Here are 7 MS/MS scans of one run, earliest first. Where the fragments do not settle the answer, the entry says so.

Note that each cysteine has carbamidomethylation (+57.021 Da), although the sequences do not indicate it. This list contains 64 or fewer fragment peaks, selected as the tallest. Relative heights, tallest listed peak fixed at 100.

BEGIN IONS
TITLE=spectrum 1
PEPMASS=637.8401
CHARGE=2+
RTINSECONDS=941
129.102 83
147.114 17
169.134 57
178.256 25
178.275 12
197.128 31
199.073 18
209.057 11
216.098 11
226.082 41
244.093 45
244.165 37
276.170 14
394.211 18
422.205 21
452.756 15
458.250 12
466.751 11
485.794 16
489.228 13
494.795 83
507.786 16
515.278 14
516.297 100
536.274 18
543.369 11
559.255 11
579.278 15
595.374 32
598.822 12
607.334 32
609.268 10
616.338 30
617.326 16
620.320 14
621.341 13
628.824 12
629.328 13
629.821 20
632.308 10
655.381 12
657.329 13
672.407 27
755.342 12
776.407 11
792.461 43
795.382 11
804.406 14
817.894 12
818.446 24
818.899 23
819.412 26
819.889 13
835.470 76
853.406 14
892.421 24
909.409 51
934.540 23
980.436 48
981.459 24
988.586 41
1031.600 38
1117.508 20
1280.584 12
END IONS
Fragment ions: 129.102 -> y1-H2O, 147.114 -> y1, 216.098 -> a2, 226.082 -> b2-H2O, 244.093 -> b2, 244.165 -> y2, 422.205 -> b4-H2O, 507.786 -> y8-NH3²⁺, 516.297 -> y8²⁺, 543.369 -> y4, 628.824 -> p-H2O²⁺, 629.328 -> p-NH3²⁺, 655.381 -> y5-NH3, 672.407 -> y5, 818.446 -> y6-NH3, 835.470 -> y6, 934.540 -> y7, 1031.600 -> y8
Likeliest peptide: ENPVYEK[Carbamyl]KPK
Confidence: low, 55%
Also possible: ENPVYEKK[Carbamyl]PK, very low, 35%

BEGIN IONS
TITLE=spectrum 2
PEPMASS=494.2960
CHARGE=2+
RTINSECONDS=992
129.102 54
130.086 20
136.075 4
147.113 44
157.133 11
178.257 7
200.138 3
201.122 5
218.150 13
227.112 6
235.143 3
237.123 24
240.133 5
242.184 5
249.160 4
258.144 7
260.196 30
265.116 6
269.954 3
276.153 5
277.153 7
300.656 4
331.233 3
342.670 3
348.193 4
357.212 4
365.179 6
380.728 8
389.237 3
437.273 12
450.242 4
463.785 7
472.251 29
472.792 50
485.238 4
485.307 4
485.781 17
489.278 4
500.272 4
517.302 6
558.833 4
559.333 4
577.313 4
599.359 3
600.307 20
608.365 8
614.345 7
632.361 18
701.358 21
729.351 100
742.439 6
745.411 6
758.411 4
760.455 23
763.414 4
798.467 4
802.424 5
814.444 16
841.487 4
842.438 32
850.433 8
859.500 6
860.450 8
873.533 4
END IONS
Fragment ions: 129.102 -> y1-H2O, 130.086 -> y1-NH3, 147.113 -> y1, 200.138 -> a2, 258.144 -> y2-H2O, 276.153 -> y2, 357.212 -> int(LKD), 380.728 -> y6²⁺, 389.237 -> y3, 437.273 -> y7²⁺, 485.307 -> int(LKDK), 485.781 -> p-NH3²⁺, 599.359 -> b5, 614.345 -> y5-H2O, 632.361 -> y5, 742.439 -> y6-H2O, 760.455 -> y6, 841.487 -> b7, 873.533 -> y7
Likeliest peptide: [Carbamyl]-ALKDKIEK
Confidence: fairly high, 85%

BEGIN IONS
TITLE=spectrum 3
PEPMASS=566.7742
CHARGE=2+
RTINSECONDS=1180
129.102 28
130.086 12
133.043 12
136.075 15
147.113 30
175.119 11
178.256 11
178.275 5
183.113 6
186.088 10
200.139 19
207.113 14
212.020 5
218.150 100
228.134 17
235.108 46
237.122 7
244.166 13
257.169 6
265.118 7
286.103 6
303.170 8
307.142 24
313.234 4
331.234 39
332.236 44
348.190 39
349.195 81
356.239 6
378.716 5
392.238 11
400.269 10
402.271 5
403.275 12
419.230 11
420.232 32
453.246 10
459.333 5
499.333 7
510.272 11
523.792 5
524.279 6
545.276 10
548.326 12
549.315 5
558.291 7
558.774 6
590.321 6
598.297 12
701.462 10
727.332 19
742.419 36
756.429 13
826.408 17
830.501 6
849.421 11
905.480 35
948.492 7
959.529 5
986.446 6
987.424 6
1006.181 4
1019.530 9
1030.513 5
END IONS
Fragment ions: nothing assigned
Likeliest peptide: no peptide assigned

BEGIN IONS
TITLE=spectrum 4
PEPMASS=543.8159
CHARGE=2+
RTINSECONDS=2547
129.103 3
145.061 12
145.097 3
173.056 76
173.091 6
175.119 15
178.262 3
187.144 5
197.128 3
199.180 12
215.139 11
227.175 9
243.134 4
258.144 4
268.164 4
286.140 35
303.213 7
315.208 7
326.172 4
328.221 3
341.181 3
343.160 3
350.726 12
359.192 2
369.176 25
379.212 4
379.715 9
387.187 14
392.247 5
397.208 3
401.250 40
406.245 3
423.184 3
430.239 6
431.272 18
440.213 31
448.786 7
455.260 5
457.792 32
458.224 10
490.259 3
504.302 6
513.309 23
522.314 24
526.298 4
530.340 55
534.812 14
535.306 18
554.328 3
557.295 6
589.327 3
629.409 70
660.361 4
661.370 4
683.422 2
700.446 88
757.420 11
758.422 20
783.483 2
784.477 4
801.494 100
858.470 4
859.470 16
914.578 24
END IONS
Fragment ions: 145.061 -> a1, 145.097 -> int(TA-CO), 173.056 -> b1, 173.091 -> int(TA), 175.119 -> y1, 187.144 -> int(LT-CO), 197.128 -> int(LT-H2O), 215.139 -> int(LT), 258.144 -> a2, 286.140 -> b2, 303.213 -> y2, 315.208 -> y5²⁺, 350.726 -> y6²⁺, 359.192 -> a3, 369.176 -> b3-H2O, 387.187 -> b3, 392.247 -> y7-H2O²⁺, 401.250 -> y7²⁺, 431.272 -> y3, 440.213 -> b4-H2O, 448.786 -> y8-H2O²⁺, 457.792 -> y8²⁺, 458.224 -> b4, 513.309 -> y4-NH3, 530.340 -> y4, 534.812 -> p-H2O²⁺, 535.306 -> p-NH3²⁺, 557.295 -> b5, 629.409 -> y5, 683.422 -> y6-NH3, 700.446 -> y6, 783.483 -> y7-H2O, 801.494 -> y7, 914.578 -> y8
Likeliest peptide: [Carbamyl]-ELTAVVQKR
Confidence: fairly high, 90%

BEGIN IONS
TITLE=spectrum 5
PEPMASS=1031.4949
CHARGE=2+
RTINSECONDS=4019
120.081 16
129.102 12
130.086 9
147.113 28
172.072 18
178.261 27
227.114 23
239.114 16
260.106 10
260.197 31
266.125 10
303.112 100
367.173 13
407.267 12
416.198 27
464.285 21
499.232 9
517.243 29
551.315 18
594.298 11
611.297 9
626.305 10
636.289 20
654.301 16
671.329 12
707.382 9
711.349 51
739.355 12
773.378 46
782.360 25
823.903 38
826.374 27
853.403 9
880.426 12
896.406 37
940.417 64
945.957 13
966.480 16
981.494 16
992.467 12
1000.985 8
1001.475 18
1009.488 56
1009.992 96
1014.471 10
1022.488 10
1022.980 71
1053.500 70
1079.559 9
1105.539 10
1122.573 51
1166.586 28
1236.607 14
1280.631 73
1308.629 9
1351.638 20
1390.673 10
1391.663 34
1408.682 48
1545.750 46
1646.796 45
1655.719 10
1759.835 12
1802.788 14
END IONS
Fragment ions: 120.081 -> imm. F, 129.102 -> y1-H2O, 130.086 -> y1-NH3, 147.113 -> y1, 172.072 -> b2, 239.114 -> int(TH), 260.197 -> y2, 266.125 -> int(HQ), 303.112 -> b3, 367.173 -> int(THQ), 407.267 -> y3, 416.198 -> b4, 464.285 -> y4, 499.232 -> b5-H2O, 517.243 -> b5, 551.315 -> y5, 626.305 -> a6, 636.289 -> b6-H2O, 654.301 -> b6, 711.349 -> y6, 773.378 -> y13²⁺, 782.360 -> b7, 823.903 -> y14²⁺, 826.374 -> y7, 896.406 -> b8, 940.417 -> y8, 945.957 -> y16²⁺, 981.494 -> a9, 992.467 -> b9-NH3, 1009.488 -> b9, 1022.488 -> p-H2O²⁺, 1022.980 -> p-NH3²⁺, 1053.500 -> y9, 1105.539 -> b10-NH3, 1122.573 -> b10, 1166.586 -> y10, 1236.607 -> b11, 1280.631 -> y11, 1351.638 -> b12, 1390.673 -> y12-H2O, 1391.663 -> y12-NH3, 1408.682 -> y12, 1545.750 -> y13, 1646.796 -> y14, 1655.719 -> b15, 1802.788 -> b16
Likeliest peptide: [Carbamyl]-GAMITHQNIINDCSGFIK
Confidence: medium, 65%

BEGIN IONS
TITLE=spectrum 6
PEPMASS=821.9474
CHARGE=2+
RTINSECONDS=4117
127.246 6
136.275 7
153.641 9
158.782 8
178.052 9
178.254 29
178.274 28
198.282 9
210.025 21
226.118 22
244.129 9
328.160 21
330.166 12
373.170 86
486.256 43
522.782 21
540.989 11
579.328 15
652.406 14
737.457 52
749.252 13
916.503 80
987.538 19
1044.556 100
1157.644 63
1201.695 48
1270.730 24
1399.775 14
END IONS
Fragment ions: 226.118 -> b2-H2O, 244.129 -> b2, 373.170 -> b3, 486.256 -> b4, 522.782 -> y10²⁺, 579.328 -> y11²⁺, 916.503 -> y8, 987.538 -> y9, 1044.556 -> y10, 1157.644 -> y11, 1270.730 -> y12, 1399.775 -> y13
Likeliest peptide: [Carbamyl]-SLEIIGAPFSKGQPR
Confidence: low, 40%

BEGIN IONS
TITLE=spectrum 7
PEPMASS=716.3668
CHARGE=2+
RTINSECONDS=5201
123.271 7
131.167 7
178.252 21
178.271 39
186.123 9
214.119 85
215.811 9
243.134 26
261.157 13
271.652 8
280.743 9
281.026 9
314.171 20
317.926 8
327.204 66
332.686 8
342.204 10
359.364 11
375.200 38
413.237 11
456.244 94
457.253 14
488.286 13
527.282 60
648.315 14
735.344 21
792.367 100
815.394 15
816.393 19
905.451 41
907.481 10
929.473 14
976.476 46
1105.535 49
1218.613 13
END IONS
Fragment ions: 186.123 -> a2, 214.119 -> b2, 243.134 -> int(LE), 261.157 -> y2, 314.171 -> int(LEA), 327.204 -> b3, 342.204 -> int(VLE), 375.200 -> y3, 413.237 -> int(VLEA), 456.244 -> b4, 488.286 -> y4, 527.282 -> b5, 648.315 -> y5, 735.344 -> y6, 792.367 -> y7, 905.451 -> y8, 976.476 -> y9, 1105.535 -> y10, 1218.613 -> y11
Likeliest peptide: [Carbamyl]-AVLEALGSCLNNK
Confidence: fairly high, 90%

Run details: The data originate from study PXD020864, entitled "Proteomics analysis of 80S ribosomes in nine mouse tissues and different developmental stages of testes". The sample is from Mus musculus. 80S monosomes isolated; proteins extracted in urea buffer, trypsin digested, desalted on tC18 Sep-Pak; nanoLC (Easy-nLC 1200, PepMap C18 trap and 25 cm analytical column) coupled to Orbitrap Fusion Lumos. Conditions of this sample: material: liver; time: adult; extract: 80S ribosome (monosome) proteins. Proteolysis was carried out with trypsin. Instrument: Orbitrap Fusion Lumos (fragmentation by HCD).